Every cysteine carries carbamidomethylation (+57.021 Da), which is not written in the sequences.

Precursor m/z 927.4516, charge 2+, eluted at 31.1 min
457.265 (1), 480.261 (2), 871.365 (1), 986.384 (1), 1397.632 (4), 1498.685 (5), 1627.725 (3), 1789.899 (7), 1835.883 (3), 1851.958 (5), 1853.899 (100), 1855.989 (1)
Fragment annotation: 480.261 y4, 871.365 y7 +EM(+15.99)N(+0.98), 986.384 y8 +D, 1397.632 y12, 1498.685 y13 +T, 1627.725 y14 +E, 457.265 b4, 1853.899 p
Leading candidate: LIETPSVKDEM(+15.99)N(+0.98)GTFR
Conf.: 85%
Formula: C79H128N20O29S | Monoisotopic mass: 1852.8877 Da | Share of listed intensity explained: 88% | Bonds covered: 6 of 15 | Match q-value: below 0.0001 | Observed mass: 1852.889 Da

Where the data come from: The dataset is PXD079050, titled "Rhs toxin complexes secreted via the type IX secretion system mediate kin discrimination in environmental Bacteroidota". Organism of origin: Chryseobacterium nematophagum. Conditions of this sample: material: culture supernatant (secreted proteins); genotype: wild type; time: overnight culture; extract: TCA precipitation. Proteolytic enzyme: trypsin. Instrument: timsTOF HT.